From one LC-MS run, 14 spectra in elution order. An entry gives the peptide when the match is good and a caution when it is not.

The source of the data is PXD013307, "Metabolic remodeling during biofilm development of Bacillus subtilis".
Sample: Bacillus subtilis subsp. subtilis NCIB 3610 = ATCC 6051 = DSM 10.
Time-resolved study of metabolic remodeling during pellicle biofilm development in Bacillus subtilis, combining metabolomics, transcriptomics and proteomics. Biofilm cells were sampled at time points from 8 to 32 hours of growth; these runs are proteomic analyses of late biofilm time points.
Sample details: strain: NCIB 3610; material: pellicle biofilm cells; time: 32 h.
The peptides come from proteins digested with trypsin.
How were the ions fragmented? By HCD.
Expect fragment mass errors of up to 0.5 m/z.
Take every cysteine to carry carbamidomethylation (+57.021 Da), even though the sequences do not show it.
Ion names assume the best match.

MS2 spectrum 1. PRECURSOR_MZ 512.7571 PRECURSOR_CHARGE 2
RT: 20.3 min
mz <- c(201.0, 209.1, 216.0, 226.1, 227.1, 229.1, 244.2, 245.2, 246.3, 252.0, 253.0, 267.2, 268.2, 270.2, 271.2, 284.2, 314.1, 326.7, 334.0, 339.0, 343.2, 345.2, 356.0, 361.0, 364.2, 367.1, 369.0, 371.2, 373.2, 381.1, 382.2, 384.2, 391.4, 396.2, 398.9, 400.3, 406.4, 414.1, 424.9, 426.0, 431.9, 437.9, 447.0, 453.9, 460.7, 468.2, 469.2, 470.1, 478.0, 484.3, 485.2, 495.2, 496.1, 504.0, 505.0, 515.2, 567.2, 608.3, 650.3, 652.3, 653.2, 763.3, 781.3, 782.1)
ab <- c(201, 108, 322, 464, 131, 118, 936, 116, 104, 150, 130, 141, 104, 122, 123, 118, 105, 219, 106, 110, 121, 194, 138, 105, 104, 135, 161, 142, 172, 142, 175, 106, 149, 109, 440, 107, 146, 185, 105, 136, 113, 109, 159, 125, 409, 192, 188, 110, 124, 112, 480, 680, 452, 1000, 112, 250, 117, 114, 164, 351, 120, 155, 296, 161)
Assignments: 345.2 (y3 +TPK); 515.2 (y5 +GI); 652.3 (y6 +H); 373.2 (b3 +NEE); 567.2 (b5 +HG); 356.0 (b3-NH3); 216.0 (a2); 226.1 (b2-H2O or y2-H2O); 244.2 (y2 or b2); 391.4 (y7++ or b7++); 781.3 (b7 or y7); 504.0 (parent-H2O++); 653.2 (y6 isotope)
Shortlist:
- NEEHGITPK (98%)
Formula: C43H69N13O16; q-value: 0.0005; Specificity: one end was not made by the enzyme; Order taken from the database: N1-E3, T7-K9

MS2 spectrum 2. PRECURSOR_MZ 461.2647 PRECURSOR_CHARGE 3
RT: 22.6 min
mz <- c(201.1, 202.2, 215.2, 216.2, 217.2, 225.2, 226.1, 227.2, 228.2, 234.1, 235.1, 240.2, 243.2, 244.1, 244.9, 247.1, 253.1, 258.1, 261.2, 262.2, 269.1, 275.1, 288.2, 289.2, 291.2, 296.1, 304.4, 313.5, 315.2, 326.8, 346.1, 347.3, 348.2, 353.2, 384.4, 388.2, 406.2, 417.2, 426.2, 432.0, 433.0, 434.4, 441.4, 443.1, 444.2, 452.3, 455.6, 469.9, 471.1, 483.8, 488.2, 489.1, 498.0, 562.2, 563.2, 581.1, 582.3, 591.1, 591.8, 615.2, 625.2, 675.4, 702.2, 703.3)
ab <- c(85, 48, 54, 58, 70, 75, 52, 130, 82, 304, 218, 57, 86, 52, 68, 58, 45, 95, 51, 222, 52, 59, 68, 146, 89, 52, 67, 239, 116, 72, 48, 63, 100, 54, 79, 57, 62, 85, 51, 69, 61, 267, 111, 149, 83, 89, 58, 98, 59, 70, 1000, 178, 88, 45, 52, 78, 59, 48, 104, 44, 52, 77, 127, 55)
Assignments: 275.1 (y2 +QK); 388.2 (y3 +L); 702.2 (y6 +SNI); 469.9 (y8++ +HV); 591.8 (y10++ +KN[Deamidated]); 201.1 (b2 +TV); 291.2 (b5++ +KN[Deamidated]H); 441.4 (b8++ +VSN); 498.0 (b9++ +I); 258.1 (y2-NH3); 703.3 (y6 isotope)
Shortlist:
- TVKN[Deamidated]HVSNILQK (95%)
Formula: C60H104N18O19; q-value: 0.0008; Order taken from the database: T1-V2, K3-N4, S7-N8, Q11-K12

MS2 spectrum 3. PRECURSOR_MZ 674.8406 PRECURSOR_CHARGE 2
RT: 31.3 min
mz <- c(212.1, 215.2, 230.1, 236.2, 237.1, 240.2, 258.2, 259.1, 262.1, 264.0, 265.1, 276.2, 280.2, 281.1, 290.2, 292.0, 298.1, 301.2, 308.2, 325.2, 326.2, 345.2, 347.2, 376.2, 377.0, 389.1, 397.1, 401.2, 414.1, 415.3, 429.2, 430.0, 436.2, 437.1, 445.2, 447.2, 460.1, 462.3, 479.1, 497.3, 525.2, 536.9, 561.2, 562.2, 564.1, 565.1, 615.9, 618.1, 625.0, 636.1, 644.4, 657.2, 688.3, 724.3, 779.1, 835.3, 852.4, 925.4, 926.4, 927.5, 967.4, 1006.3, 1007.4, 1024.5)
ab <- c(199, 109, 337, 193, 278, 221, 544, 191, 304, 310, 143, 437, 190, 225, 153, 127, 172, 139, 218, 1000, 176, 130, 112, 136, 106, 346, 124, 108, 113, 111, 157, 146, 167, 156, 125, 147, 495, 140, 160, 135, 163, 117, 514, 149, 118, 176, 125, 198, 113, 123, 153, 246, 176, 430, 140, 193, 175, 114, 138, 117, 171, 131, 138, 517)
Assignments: 276.2 (y2 +EK); 389.1 (y3 +L); 460.1 (y4 +A); 561.2 (y5 +T); 724.3 (y6 +Y); 852.4 (y7 +Q); 967.4 (y8 +D); 1024.5 (y9 +G); 212.1 (b2 +T[Dehydrated]Q); 325.2 (b3 +L); 497.3 (b5 +GD); 1007.4 (y9-NH3); 308.2 (b3-NH3); 479.1 (b5-H2O); 562.2 (y5 isotope)
Shortlist:
- T[Dehydrated]QLGDQYTALEK (80%)
- something else (20%)

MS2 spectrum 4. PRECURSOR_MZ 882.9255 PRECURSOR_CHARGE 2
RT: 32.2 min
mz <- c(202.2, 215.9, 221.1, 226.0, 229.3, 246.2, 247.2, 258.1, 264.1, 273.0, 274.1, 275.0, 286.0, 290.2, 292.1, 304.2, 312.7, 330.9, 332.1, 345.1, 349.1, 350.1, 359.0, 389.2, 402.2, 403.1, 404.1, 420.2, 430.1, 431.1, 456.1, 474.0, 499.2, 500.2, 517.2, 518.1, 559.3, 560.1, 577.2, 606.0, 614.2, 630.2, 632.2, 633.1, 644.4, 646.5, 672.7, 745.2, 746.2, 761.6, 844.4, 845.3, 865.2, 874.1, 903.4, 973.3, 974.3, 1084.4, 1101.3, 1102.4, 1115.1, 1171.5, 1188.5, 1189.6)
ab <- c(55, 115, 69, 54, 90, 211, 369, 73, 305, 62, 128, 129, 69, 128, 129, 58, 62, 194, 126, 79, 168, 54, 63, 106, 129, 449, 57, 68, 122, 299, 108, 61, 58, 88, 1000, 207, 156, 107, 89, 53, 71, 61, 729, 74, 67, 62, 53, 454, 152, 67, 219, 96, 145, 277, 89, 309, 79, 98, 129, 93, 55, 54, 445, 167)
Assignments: 290.2 (y2 +DR); 389.2 (y3 +V); 517.2 (y4 +Q); 632.2 (y5 +N[Deamidated]); 745.2 (y6 +L); 844.4 (y7 +V); 973.3 (y8 +E); 1188.5 (y10 +SQ); 292.1 (b2 +QY); 349.1 (b3 +G); 577.2 (b5 +VE); 273.0 (y2-NH3); 499.2 (y4-H2O); 500.2 (y4-NH3); 614.2 (y5-H2O); 1171.5 (y10-NH3); 274.1 (b2-H2O); 275.0 (b2-NH3); 430.1 (b4-H2O); 431.1 (b4-NH3); 559.3 (b5-H2O); 903.4 (b8-H2O); 264.1 (a2); 420.2 (a4); 874.1 (parent-H2O++); 350.1 (b3 isotope); 518.1 (y4 isotope); 633.1 (y5 isotope); 746.2 (y6 isotope); 845.3 (y7 isotope); 974.3 (y8 isotope); 1189.6 (y10 isotope)
Shortlist:
- QYGVESQEVLN[Deamidated]QVDR (95%)
Formula: C74H117N21O29; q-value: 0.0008; Order taken from the database: Q1-Y2, V4-E5, S6-Q7, D14-R15

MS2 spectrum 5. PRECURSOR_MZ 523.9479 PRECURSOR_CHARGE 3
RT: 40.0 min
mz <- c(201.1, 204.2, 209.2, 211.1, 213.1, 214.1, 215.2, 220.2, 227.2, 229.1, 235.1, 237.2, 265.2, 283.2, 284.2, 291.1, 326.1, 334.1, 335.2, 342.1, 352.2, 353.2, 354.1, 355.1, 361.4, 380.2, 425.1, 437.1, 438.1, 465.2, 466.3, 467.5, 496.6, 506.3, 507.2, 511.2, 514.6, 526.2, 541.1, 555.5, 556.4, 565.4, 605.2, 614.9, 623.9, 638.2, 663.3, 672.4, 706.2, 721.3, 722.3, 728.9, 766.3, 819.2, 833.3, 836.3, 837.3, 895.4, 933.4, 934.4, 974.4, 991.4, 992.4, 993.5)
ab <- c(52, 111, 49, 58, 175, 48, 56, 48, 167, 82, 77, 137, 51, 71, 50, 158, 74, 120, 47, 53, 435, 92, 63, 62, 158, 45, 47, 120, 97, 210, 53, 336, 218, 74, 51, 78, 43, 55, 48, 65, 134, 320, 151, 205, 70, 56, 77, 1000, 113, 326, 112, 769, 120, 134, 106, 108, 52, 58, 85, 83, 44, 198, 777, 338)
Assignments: 204.2 (y2 +GK); 291.1 (y3 +S); 638.2 (y6 +ISF); 766.3 (y8 +GA); 895.4 (y9 +Q[Deamidated]); 992.4 (y10 +P); 496.6 (y10++); 565.4 (y11++ +H); 614.9 (y12++ +V); 672.4 (y13++ +D); 728.9 (y14++ +L); 227.2 (b2 +LL); 342.1 (b3 +D); 556.4 (y11-H2O++); 209.2 (b2-H2O); 993.5 (y10 isotope)
Shortlist:
- LLDVHPQ[Deamidated]GAISFSGK (98%)
Formula: C71H112N18O22; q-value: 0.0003; Order taken from the database: G8-A9, I10-F12, G14-K15

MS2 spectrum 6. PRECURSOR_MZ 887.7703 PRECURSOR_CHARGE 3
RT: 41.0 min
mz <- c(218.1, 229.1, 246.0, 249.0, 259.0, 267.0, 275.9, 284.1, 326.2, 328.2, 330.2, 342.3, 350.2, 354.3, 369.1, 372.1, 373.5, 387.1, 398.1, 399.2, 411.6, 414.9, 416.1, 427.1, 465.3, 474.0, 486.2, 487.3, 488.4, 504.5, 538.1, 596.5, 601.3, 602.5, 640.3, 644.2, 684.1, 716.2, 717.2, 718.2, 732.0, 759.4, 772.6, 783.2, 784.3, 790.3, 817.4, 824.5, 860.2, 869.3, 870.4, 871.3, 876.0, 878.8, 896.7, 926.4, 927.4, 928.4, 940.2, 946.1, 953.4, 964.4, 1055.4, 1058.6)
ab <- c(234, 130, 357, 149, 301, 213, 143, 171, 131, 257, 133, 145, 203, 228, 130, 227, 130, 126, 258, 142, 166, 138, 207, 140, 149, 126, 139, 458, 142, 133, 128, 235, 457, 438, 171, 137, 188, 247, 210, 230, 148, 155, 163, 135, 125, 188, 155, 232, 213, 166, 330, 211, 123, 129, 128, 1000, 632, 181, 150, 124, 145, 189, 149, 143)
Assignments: 416.1 (y4); 487.3 (y5 +A); 601.3 (y6 +N); 716.2 (y7 +N[Deamidated]); 926.4 (y9 +PI); 1055.4 (y10 +E); 684.1 (b6); 783.2 (b7 +V); 229.1 (y2-NH3); 398.1 (y4-H2O); 246.0 (y2 or b2); 488.4 (y5 isotope); 927.4 (y9 isotope)
Shortlist:
- NMTSIHVIDCIGQHEPIN[Deamidated]NAGIAR (55%)
- NMTSIHVIDCIGQHEPINN[Deamidated]AGIAR (35%)
The site of the modification is ambiguous.

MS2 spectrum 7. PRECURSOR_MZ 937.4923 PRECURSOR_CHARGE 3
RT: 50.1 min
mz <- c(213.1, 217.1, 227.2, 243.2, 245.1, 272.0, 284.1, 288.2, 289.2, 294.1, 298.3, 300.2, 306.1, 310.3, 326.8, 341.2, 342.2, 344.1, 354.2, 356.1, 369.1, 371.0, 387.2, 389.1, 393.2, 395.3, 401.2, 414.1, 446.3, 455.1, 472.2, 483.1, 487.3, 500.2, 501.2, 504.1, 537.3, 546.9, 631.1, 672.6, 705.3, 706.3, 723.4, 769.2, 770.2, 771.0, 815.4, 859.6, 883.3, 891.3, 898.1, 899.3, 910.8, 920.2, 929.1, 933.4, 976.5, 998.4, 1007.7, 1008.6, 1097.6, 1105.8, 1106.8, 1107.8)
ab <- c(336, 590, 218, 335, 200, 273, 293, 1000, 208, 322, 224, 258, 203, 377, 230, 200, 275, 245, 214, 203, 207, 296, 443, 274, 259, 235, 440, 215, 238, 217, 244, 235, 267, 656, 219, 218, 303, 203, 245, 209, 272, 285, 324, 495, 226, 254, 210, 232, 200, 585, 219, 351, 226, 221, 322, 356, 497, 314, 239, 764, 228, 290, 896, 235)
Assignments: no assignments
Shortlist: unassigned

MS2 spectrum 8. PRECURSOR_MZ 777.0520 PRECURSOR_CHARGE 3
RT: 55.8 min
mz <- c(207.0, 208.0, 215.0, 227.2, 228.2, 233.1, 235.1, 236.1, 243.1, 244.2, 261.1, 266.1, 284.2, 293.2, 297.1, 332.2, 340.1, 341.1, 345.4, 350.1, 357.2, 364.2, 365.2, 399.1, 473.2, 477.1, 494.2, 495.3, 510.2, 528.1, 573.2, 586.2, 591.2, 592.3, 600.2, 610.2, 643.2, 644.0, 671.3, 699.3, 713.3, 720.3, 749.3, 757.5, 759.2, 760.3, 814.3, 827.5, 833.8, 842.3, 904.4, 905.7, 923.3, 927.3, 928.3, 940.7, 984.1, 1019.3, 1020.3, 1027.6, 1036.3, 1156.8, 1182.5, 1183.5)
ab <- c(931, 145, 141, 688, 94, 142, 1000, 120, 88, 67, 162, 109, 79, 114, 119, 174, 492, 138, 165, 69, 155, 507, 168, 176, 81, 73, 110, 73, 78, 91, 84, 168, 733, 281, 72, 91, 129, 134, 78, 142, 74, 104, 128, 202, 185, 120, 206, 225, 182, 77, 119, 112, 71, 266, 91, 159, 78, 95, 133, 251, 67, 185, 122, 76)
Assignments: 357.2 (y3 +ID[Dehydrated]K); 494.2 (y4 +H); 591.2 (y5 +P); 720.3 (y6 +E); 904.4 (y8 +AL); 510.2 (y9++ +D); 1182.5 (y10 +Y); 473.2 (y12+++ +YA); 757.5 (y13++ +P); 586.2 (y15+++ +EL); 927.3 (y16++ +P); 699.3 (y18+++ +EL); 235.1 (b2 +AY); 364.2 (b3 +E); 713.3 (b12++); 227.2 (y2-NH3); 340.1 (y3-NH3); 207.0 (a2); 365.2 (b3 isotope); 592.3 (y5 isotope); 1183.5 (y10 isotope)
Shortlist:
- AYELPELPYAYDALEPHID[Dehydrated]K (90%)
Formula: C110H157N23O33; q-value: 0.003; Order taken from the database: A1-Y2, E6-L7, Y9-A10, A13-L14, I18-K20

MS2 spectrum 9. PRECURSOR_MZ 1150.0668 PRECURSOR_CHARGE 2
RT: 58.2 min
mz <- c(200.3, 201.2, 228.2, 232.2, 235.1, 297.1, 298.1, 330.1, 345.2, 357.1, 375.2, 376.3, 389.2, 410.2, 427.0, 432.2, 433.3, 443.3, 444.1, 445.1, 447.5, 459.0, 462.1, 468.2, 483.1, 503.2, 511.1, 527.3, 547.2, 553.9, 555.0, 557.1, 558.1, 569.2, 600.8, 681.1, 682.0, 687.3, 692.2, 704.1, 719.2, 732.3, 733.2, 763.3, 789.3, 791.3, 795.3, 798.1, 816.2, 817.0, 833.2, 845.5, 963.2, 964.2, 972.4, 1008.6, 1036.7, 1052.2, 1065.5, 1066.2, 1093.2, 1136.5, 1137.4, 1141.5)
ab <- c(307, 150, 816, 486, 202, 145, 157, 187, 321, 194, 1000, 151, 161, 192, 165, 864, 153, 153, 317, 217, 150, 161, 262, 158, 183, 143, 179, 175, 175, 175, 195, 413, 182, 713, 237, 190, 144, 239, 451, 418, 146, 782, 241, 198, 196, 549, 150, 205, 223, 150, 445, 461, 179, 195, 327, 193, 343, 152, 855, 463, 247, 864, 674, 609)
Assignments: 232.2 (y2 +GR); 345.2 (y3 +I); 432.2 (y4 +S); 569.2 (y5 +H); 732.3 (y6 +Y); 845.5 (y7 +I); 1008.6 (y8 +Y); 1065.5 (y9 +G); 1136.5 (y10 +A); 963.2 (y17++); 1036.7 (y18++ +F); 1093.2 (y19++ +L); 228.2 (b2 +NL); 375.2 (b3 +F); 462.1 (b4 +S); 833.2 (b7 +LEE); 357.1 (b3-H2O); 444.1 (b4-H2O); 687.3 (b6-NH3); 547.2 (a5); 376.3 (b3 isotope); 433.3 (y4 isotope); 733.2 (y6 isotope); 1137.4 (y10 isotope)
Shortlist:
- NLFSLEEMQAAGYIYHSIGR (99%)
Formula: C103H155N27O31S; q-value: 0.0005; Order taken from the database: L5-E7, M8-A10, G19-R20

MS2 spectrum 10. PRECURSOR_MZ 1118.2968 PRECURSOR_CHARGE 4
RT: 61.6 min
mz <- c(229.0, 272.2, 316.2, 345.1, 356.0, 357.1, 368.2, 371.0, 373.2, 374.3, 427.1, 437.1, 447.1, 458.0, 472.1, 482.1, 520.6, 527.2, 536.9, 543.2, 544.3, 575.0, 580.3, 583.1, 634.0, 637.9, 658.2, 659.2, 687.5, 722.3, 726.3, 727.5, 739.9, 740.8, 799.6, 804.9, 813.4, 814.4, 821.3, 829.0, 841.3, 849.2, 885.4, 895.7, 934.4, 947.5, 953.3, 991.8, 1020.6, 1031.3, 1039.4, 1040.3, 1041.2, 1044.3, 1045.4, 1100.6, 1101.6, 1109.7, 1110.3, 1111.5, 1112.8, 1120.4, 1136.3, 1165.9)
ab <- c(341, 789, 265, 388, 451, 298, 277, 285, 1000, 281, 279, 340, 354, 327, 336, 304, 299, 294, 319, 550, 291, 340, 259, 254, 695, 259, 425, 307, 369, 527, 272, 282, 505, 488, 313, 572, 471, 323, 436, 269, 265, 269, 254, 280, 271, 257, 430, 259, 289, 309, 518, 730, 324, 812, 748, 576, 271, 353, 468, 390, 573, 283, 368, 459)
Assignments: 373.2 (y3 +TPR); 472.1 (y4 +V); 543.2 (y5 +A); 658.2 (y6 +D); 821.3 (y7 +Y); 934.4 (y8 +L); 1039.4 (b9); 520.6 (b9++); 1136.3 (b10 +P); 727.5 (b13++ +EST); 813.4 (b15++ +TA); 1165.9 (b21++); 427.1 (b4-H2O); 272.2 (y2 or y5++); 739.9 (b20+++ or y13++); 374.3 (y3 isotope)
Shortlist:
- HIGHHQITDPESTTAYDVTLIDCSAVEPVFNSLYDAVTPR selected as M+1 (80%)
- HIGHHQITDPESTTAYDVTLIDCSAVEPVFN[Deamidated]SLYDAVTPR (5%)
- something else (15%)
The extra dalton could be deamidation or an isotope peak.

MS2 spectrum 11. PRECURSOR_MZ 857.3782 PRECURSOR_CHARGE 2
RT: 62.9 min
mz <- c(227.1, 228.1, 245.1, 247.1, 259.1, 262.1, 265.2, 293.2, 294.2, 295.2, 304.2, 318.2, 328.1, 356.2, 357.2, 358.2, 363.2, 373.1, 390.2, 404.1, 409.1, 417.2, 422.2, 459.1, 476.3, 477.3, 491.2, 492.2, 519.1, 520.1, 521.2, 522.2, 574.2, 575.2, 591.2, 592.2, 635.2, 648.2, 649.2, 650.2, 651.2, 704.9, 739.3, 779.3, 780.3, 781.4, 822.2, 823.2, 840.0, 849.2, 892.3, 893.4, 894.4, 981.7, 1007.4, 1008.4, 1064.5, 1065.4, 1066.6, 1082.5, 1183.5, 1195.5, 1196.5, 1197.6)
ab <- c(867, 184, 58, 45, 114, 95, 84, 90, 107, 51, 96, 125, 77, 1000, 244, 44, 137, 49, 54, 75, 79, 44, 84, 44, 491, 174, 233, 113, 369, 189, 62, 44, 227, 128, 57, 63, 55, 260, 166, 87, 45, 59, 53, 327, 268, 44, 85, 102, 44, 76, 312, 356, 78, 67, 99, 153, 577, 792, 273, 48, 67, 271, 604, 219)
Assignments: 262.1 (y2 +SR); 363.2 (y3 +T); 476.3 (y4 +I); 591.2 (y5 +D); 648.2 (y6 +G); 779.3 (y7 +M); 390.2 (y7++); 892.3 (y8 +I); 1007.4 (y9 +D); 1064.5 (y10 +G); 1195.5 (y11 +M); 227.1 (b2 +PE); 356.2 (b3 +E); 519.1 (b4 +Y); 650.2 (b5 +M); 822.2 (b7 +GD); 245.1 (y2-NH3); 459.1 (y4-NH3); 574.2 (y5-NH3); 328.1 (a3); 491.2 (a4); 357.2 (b3 isotope); 477.3 (y4 isotope); 651.2 (b5 isotope)
Shortlist:
- PEEYMGDIMGDITSR (99%)
Formula: C71H112N18O27S2; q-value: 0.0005; Specificity: one end was not made by the enzyme; Order taken from the database: P1-E2, S14-R15

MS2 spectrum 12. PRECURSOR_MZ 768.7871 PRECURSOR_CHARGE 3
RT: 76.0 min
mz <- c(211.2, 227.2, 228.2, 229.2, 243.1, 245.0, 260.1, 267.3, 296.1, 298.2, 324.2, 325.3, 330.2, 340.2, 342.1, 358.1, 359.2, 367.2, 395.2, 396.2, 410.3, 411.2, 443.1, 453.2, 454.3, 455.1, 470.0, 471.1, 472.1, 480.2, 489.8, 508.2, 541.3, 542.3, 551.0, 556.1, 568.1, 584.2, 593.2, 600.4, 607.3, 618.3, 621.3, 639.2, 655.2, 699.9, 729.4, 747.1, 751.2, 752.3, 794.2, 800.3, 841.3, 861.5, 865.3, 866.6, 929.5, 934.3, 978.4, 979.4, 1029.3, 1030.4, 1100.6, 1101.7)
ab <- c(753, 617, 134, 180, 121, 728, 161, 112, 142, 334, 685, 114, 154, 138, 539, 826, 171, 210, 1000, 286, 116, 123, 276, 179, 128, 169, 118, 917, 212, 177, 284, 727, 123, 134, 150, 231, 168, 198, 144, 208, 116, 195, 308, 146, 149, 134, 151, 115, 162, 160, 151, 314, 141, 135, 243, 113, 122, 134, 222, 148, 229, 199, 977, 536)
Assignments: 260.1 (y2 +IK); 618.3 (y6); 1029.3 (y10); 1100.6 (y11 +A); 551.0 (y11++); 607.3 (y12++ +L); 699.9 (y14++ +AL); 227.2 (b2 +LI); 342.1 (b3 +D); 471.1 (b4 +E); 584.2 (b5 +I); 794.2 (b7 +PI); 978.4 (b9 +IA); 243.1 (y2-NH3); 729.4 (y7-H2O); 929.5 (y9-NH3); 453.2 (b4-H2O); 443.1 (y4-NH3 or a4); 472.1 (b4 isotope); 979.4 (b9 isotope); 1101.7 (y11 isotope)
Shortlist:
- LIDEIPIIALLAT[Dehydrated]QAEGTTVIK (30%)
- LIDEIPIIALLATQAEGT[Dehydrated]TVIK (20%)
- LIDEIPIIALLATQAEGTT[Dehydrated]VIK (20%)
- LIDEIPIIALLATQAE[Dehydrated]GTTVIK (15%)
The site of the modification is ambiguous.

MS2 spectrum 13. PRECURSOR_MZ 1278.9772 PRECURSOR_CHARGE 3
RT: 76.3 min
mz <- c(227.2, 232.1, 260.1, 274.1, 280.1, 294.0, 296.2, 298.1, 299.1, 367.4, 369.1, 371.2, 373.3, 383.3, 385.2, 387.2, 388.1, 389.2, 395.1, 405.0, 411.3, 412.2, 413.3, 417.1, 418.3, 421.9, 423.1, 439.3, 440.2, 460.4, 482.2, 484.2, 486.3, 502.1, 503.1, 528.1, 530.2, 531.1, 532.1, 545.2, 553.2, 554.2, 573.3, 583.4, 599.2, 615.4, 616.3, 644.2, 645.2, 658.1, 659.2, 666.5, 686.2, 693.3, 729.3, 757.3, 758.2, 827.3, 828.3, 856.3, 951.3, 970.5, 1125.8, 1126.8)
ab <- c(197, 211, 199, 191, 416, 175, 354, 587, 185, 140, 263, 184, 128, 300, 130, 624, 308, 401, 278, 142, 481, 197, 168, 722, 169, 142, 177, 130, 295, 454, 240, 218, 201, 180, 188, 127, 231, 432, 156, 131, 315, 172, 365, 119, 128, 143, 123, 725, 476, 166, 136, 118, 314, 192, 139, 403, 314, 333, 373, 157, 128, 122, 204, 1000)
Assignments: 294.0 (y2 +FK); 423.1 (y3 +E); 693.3 (y6 +NGV); 951.3 (y8 +EE); 227.2 (b2 +II); 387.2 (b3 +C); 486.3 (b4 +V); 615.4 (b5 +E); 686.2 (b6 +A); 757.3 (b7 +A); 369.1 (b3-H2O); 729.3 (a7)
Shortlist:
- IICVEAAPTVLPGFDPELVDYAVHYLEENGVEFK selected as M+1 (90%)
Formula: C177H265N39O54S; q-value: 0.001; Order taken from the database: P8-L26, N29-V31, F33-K34

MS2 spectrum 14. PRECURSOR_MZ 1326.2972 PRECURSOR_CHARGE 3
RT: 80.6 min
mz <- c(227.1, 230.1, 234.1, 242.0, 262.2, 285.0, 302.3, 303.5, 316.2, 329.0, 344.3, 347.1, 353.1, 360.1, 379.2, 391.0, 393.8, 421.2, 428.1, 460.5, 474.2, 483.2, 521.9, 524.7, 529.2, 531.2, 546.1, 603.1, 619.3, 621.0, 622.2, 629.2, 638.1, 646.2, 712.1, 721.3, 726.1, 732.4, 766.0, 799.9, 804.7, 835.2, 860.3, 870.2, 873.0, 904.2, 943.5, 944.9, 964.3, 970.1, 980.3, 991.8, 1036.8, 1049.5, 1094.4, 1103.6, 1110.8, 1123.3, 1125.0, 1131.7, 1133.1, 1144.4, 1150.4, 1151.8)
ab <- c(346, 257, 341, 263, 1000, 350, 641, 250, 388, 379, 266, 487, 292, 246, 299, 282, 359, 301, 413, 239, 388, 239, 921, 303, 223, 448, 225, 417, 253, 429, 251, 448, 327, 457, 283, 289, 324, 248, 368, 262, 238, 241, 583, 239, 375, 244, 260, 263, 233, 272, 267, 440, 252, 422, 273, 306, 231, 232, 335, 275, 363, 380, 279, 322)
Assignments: 347.1 (y3 +GDR); 531.2 (y5 +AI); 646.2 (y6 +D); 860.3 (y8 +TL); 1103.6 (y10 +EN); 521.9 (b4); 621.0 (b5 +V); 835.2 (b7 +VD); 964.3 (b8 +E); 1150.4 (b10 +AD); 603.1 (b5-H2O); 234.1 (a2)
Shortlist:
- TCMEVVDEADIQVAIHTDTINEAGFLENTLDAIGDR selected as M+1 (85%)
- something else (15%)
Formula: C167H267N45O63S2; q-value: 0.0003; Order taken from the database: T1-E4, V6-D7, A9-D10, I11-L26, E27-N28, T29-L30, A32-I33, G34-R36